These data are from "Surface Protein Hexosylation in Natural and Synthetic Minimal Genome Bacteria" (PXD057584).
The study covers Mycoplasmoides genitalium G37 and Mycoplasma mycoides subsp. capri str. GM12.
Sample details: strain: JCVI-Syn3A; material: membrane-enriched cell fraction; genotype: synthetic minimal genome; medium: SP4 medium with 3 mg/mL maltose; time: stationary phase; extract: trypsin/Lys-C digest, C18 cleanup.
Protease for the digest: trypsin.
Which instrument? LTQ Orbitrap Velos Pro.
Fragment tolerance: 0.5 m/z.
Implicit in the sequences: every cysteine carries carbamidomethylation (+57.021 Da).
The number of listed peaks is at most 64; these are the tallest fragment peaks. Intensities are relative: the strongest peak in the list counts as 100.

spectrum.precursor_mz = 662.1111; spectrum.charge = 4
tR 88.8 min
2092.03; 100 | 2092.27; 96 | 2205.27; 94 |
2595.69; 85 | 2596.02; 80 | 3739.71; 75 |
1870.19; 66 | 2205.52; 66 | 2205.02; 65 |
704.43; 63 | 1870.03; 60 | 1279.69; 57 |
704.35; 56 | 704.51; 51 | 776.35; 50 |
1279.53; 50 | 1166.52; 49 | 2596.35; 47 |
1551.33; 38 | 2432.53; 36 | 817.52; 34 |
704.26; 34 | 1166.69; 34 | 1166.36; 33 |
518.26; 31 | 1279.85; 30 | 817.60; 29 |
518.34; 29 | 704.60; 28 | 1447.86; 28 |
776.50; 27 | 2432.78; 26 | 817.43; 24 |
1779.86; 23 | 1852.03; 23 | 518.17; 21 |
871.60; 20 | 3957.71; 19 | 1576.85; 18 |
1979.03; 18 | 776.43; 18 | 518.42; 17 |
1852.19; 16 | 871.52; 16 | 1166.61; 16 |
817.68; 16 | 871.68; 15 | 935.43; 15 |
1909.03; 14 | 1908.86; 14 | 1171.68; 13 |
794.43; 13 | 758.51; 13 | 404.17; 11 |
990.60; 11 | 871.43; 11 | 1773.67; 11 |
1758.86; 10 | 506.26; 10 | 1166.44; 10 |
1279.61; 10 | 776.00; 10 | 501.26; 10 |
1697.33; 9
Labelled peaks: 1979.03: y19; 2092.03: y20 +I; 2205.27: y21 +I; 2432.53: y23 +NL; 871.60: b17(2+)
Leading candidate: VNNLIIASGSTPNHLPLPGFDQGRK
ID confidence: good
Molecular formula: C117H189N35O35
Calculated mass: 2644.4085 Da
Precursor mass error: +2.6 ppm
Matched intensity: 13%
Cleavages seen: 5 of 24
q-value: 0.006
Protein: Dihydrolipoyl dehydrogenase (lpdA, A0AAE2EIN0)
Observed mass: 2644.415 Da
Order not shown by the fragments: V1-N2, N3-L4, A7-L17, P18-K25